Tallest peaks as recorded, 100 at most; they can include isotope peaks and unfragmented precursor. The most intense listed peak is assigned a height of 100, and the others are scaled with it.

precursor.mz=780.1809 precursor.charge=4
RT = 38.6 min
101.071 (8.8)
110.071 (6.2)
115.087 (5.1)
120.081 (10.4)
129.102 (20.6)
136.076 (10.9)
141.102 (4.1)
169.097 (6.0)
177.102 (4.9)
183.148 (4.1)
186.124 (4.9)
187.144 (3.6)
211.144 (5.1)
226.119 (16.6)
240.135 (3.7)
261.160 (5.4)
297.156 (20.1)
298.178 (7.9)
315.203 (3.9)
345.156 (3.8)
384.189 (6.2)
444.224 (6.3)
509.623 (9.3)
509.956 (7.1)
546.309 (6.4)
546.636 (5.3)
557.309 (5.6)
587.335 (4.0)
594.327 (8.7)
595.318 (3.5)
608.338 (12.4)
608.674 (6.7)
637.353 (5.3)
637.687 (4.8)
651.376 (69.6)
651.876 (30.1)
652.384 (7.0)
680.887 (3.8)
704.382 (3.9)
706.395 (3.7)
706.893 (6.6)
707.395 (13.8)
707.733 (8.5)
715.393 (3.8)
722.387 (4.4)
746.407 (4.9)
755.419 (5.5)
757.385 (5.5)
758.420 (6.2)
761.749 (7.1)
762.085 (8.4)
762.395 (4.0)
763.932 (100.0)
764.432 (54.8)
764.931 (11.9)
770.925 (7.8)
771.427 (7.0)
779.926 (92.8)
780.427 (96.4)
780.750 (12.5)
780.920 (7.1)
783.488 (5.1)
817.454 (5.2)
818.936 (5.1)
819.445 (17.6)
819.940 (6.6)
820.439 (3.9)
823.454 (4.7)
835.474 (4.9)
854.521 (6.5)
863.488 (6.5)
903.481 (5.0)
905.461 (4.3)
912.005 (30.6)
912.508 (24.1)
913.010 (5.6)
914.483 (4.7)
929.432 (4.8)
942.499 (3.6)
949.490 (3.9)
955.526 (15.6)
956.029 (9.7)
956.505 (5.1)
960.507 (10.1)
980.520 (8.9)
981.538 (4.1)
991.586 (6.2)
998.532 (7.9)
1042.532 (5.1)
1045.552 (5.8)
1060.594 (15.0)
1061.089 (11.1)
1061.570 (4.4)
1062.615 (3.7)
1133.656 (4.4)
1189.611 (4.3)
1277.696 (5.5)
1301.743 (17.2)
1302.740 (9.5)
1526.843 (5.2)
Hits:
* GFGTVLFLYPLSPAQPQPAAAHAQALRPAK [very strong]
Chemical formula: C146H225N39O37
Backbone bonds with an ion: 14 of 29
Source protein: Uncharacterized protein (Amuc_2112, B2UPP3)
Taxon: Akkermansia muciniphila
Precursor neutral mass: 3116.694 Da
Residues whose order the peaks leave open: G1-F7, P10-L11, A14-Q15, P16-Q17, P18-A19, Q24-R27, P28-K30
Ion assignments: 315.203 y3, 783.488 y7, 854.521 y8, 991.586 y9, 1062.615 y10, 1133.656 y11, 1301.743 y13, 651.376 y13^2, 1526.843 y15, 763.932 y15^2, 509.623 y15^3, 863.488 y17^2, 912.005 y18^2, 608.338 y18^3, 955.526 y19^2, 637.353 y19^3, 1060.594 y21^2, 707.395 y21^3, 761.749 y22^3, 722.387 b7, 835.474 b8, 998.532 b9, 129.102 y1-H2O, 298.178 y3-NH3, 594.327 y12-NH3^2, 706.893 y14-NH3^2, 755.419 y15-NH3^2, 819.445 y16-NH3^2, 903.481 y18-NH3^2, 345.156 b4-H2O, 444.224 b5-H2O, 557.309 b6-H2O, 704.382 b7-H2O, 817.454 b8-H2O, 980.520 b9-H2O, 1277.696 b12-H2O, 177.102 a2, 141.102 internal PA-CO, 169.097 internal PA, 183.148 internal PL-CO, 211.144 internal PL, 226.119 internal QP, 240.135 internal PAA, 261.160 internal LF, 297.156 internal PAQ, 384.189 internal SPAQ, 101.071 imm Q, 110.071 imm H, 120.081 imm F, 136.076 imm Y, 509.956 y15^3 M+1, 608.674 y18^3 M+1, 637.687 y19^3 M+1, 651.876 y13^2 M+1, 652.384 y13^2 M+2, 707.733 y21^3 M+1, 762.085 y22^3 M+1, 764.432 y15^2 M+1, 764.931 y15^2 M+2, 819.940 y16-NH3^2 M+1, 820.439 y16-NH3^2 M+2, 912.508 y18^2 M+1, 913.010 y18^2 M+2, 956.029 y19^2 M+1, 1061.089 y21^2 M+1, 1302.740 y13 M+1

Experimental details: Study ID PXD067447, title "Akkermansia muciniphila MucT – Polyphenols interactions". This sample is of Akkermansia muciniphila ATCC BAA-835 origin. Conditions of this sample: strain: MucT (ATCC BAA-835); material: cells; medium: basal medium; treatment: vehicle control; time: 21 h. Digestion protease: trypsin. Instrument: Orbitrap Exploris 480; fragmentation: HCD.